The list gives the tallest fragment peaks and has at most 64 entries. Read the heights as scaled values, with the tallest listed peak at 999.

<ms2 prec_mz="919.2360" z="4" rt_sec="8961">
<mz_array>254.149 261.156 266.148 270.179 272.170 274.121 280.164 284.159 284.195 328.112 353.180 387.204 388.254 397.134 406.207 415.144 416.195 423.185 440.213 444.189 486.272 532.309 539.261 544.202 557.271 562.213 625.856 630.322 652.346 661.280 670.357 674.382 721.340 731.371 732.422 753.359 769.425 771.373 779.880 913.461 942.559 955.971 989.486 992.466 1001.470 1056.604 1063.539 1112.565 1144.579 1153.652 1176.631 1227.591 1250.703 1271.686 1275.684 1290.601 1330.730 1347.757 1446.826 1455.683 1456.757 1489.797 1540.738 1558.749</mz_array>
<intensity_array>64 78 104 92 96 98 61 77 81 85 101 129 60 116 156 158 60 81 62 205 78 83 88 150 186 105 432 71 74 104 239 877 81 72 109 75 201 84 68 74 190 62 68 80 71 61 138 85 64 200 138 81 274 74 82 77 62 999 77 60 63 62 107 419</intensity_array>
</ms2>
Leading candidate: SKWDITGPGGLDMTVPSVC[Carbamidomethyl]LIVPPPNPLSISLANK 90%
Modified residues: carbamidomethylation on C19; Molecular formula: C165H269N41O49S2; Theoretical neutral mass: 3672.9259 Da; Mass error: -3.0 ppm; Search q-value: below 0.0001; Species: Sparus aurata; Measured neutral mass: 3672.915 Da
Fragment assignments: 261.156 is y2 | 266.148 is int(VPS-H2O) | 274.121 is int(C[Carbamidomethyl]L) | 284.159 is int(VPS) | 387.204 is int(C[Carbamidomethyl]LI) | 406.207 is int(PPPN) | 440.213 is int(PGGLD) | 444.189 is int(PSVC[Carbamidomethyl]) | 486.272 is int(VC[Carbamidomethyl]LI) | 532.309 is y5 | 557.271 is int(PSVC[Carbamidomethyl]L) | 625.856 is y12^2 | 630.322 is b5 | 670.357 is int(PSVC[Carbamidomethyl]LI) | 674.382 is y13^2 | 721.340 is b14-H2O^2 | 731.371 is b6 | 732.422 is y7 | 779.880 is b15^2 | 942.559 is y9 | 992.466 is b19-H2O^2 | 1001.470 is b19^2 | 1056.604 is y10 | 1112.565 is b11 | 1153.652 is y11 | 1227.591 is b12 | 1250.703 is y12 | 1330.730 is y13-NH3 | 1347.757 is y13 | 1446.826 is y14 | 1540.738 is b15-H2O | 1558.749 is b15

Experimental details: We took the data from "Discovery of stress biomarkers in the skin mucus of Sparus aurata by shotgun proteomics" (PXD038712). The sample material stems from Sparus aurata. Experimental condition: material: skin mucus; treatment: hypoxia. Proteolysis was carried out with trypsin. The measurements were made on Q Exactive.